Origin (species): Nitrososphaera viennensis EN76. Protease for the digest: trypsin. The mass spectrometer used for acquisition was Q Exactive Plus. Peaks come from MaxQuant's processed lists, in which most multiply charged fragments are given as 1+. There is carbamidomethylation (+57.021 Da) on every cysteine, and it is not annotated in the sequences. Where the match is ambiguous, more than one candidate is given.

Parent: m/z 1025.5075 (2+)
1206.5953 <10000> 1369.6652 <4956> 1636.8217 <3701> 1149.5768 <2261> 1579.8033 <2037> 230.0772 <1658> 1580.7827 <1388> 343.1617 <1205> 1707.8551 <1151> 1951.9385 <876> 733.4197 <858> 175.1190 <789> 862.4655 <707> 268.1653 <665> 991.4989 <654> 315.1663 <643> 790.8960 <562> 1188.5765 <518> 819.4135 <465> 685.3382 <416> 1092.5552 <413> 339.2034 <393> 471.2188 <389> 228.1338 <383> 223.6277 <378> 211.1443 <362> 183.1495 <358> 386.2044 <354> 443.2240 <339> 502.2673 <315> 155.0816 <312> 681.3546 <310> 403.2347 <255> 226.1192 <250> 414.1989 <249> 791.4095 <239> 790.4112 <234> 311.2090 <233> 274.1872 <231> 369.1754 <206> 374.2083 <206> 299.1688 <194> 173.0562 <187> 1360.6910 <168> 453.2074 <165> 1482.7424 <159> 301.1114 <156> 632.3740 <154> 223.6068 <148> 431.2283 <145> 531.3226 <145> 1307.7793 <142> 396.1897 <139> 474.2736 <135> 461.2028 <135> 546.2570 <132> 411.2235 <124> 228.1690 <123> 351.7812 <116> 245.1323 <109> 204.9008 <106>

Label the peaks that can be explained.
internal GP (155.0816); b_2 (173.0562); y_1 (175.1190); internal PL-CO (183.1495); internal PL (211.1443); internal AGP (226.1192); internal GGL (228.1338); b_3 (230.0772); internal GPL (268.1653); y_2 (274.1872); a_4 (315.1663); internal LAGP (339.2034); b_4 (343.1617); internal PLY (374.2083); a_5 (386.2044); b_5-H2O (396.1897); b_5 (414.1989); internal GPLY (431.2283); a_6 (443.2240); b_6-H2O (453.2074); b_6 (471.2188); y_5 (531.3226); y_6 (632.3740); b_8 (681.3546); y_13^2 (685.3382); y_7 (733.4197); y_15^2 (790.4112); y_8 (862.4655); y_9 (991.4989); y_10 (1092.5552); y_11 (1149.5768); y_12 (1206.5953); y_13 (1369.6652); y_14 (1482.7424); y_15 (1579.8033); y_16 (1636.8217); y_17 (1707.8551)

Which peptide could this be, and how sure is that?
N[Deamidated]GGLAGPLYGGTEETTTGVVR, probability 98%

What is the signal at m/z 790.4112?
That peak, m/z 790.4112, is y_15^2: the last 15 residues (PLYGGTEETTTGVVR), charge 2+.

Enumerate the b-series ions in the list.
b2, b3, b4, b5, b6 and b8.

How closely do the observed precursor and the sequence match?
The error is -0.5 ppm, given a calculated m/z of 1025.5080.